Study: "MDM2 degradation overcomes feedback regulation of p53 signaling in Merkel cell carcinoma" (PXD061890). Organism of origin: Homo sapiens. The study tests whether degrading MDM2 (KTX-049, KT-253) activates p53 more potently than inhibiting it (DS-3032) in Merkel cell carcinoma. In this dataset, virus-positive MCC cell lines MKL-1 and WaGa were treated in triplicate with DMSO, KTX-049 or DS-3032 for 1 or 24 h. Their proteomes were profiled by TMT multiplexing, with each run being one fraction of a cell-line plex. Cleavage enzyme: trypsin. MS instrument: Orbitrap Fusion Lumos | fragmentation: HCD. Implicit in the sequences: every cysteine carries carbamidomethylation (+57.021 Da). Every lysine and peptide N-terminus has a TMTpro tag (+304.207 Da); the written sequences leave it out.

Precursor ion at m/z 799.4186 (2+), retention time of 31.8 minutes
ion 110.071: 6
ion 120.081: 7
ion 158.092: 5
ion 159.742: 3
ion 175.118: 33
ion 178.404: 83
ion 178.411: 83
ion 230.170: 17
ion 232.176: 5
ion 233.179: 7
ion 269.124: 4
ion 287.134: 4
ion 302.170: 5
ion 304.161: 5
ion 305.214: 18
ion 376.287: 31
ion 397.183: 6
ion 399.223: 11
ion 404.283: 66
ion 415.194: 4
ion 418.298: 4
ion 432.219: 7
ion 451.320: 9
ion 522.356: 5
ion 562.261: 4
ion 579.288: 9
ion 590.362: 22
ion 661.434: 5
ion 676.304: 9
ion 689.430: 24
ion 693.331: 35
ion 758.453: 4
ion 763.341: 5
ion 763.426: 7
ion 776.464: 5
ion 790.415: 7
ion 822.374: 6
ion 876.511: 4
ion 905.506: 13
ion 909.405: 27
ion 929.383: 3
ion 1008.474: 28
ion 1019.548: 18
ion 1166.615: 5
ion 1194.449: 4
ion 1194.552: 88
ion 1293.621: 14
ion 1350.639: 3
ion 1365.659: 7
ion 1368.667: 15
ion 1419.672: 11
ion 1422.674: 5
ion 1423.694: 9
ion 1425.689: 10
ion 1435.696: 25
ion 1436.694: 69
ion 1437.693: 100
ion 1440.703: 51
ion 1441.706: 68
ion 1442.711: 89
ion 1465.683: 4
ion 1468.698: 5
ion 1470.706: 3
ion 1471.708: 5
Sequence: VWVSENFQER
Estimated probability: 99%
Alternatives: none in contention
Modified residues: only the fixed ones
Cleavages seen: 9 of 9
Organism: Homo sapiens
Residues the ladder does not order: none
Peak assignments: 1194.55: y9; 404.28: b1; 693.33: y5; 175.12: y1; 376.29: a1; 1008.47: y8; 909.41: y7; 689.43: b3; 590.36: b2; 305.21: whole tag; 1019.55: b6; 905.51: b5; 676.30: y5-NH3; 579.29: y4; 432.22: y3; 120.08: imm(F); 790.42: p-H2O²⁺; 822.37: y6; 158.09: y1-NH3; 1166.62: b7; 776.46: b4; 661.43: a3; 304.16: y2; 415.19: y3-NH3; 287.13: y2-NH3; 562.26: y4-NH3; 758.45: b4-H2O